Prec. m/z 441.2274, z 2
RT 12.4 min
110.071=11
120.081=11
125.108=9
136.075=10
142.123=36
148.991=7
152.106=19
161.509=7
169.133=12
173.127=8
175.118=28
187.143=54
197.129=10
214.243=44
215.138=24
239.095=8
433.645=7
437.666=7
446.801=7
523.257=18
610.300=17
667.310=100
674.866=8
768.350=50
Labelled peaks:
mz,ion
667.310,y6
187.143,a2
768.350,y7
175.118,y1
215.138,b2
523.257,y4
610.300,y5
136.075,immonium Y
197.129,b2-18
Peptide matches:
1) LTGSGYQR (near certain, 99%)
Modifications: none
Calculated monoisotopic mass: 880.4403 Da
Precursor error: -0.0 ppm
Intensity explained: 61%
Bonds covered: 5 of 7
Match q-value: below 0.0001
Observed mass: 880.440 Da

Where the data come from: The biological source of the sample is Mycobacterium tuberculosis. Experimental condition: material: cells; medium: Middlebrook 7H9 with OADC; extract: whole-cell lysate, in-gel trypsin digest. Cleavage enzyme: trypsin. Mass spectrometer: Q Exactive.